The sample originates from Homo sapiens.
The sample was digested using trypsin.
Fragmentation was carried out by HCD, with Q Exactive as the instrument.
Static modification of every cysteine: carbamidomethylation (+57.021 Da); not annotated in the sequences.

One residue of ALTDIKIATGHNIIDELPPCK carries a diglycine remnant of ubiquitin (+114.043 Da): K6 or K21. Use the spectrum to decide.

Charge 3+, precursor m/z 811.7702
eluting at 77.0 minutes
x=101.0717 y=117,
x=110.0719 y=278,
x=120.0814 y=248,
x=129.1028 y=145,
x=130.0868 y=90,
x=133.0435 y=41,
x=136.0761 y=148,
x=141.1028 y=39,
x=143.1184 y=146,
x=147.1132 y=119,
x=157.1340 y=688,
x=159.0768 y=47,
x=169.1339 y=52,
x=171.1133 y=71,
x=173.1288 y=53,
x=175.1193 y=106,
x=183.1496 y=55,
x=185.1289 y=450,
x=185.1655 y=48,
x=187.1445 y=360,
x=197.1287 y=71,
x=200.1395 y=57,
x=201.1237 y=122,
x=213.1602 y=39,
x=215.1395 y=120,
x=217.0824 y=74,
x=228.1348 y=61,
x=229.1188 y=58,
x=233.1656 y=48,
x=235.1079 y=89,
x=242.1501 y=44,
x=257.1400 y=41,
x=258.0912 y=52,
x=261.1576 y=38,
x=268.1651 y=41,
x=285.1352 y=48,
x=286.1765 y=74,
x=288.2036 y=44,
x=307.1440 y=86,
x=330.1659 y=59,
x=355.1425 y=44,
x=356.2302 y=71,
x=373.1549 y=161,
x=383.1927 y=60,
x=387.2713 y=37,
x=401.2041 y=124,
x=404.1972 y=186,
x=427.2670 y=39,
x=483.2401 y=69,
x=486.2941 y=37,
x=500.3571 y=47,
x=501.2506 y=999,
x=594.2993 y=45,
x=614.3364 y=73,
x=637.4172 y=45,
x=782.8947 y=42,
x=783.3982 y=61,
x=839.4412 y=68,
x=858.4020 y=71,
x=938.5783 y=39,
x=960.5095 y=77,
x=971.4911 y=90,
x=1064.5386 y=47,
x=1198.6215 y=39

Checked against y1 at 147.1132, y3 at 404.1972 and y4 at 501.2506: K6 fits, no fit for K21. Site: K6. Peptide: ALTDIK(gg)IATGHNIIDELPPCK.

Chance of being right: 99%
Fragment matches: 501.2506 is y4; 157.1340 is a2; 185.1289 is b2; 187.1445 is internal LT-CO; 110.0719 is H immonium; 404.1972 is y3; 129.1028 is y1-H2O; 401.2041 is b4; 201.1237 is internal DI-CO; 215.1395 is internal LT; 147.1132 is y1; 130.0868 is y1-NH3; 971.4911 is y8; 307.1440 is y2; 960.5095 is y16²⁺; 217.0824 is internal TD; 286.1765 is b3; 614.3364 is y5; 858.4020 is y7; 197.1287 is internal LT-H2O; 356.2302 is internal IK(gg); 483.2401 is y4-H2O; 839.4412 is y15²⁺; 228.1348 is internal NI; 783.3982 is y14²⁺ 13C; 383.1927 is b4-H2O; 330.1659 is internal LTD; 229.1188 is internal DI; 200.1395 is internal NI-CO; 258.0912 is internal PC; 159.0768 is internal TG; 355.1425 is internal PPC; 782.8947 is y14²⁺; 133.0435 is C(cam) immonium; 268.1651 is b3-H2O; 427.2670 is internal K(gg)IA; 1198.6215 is y10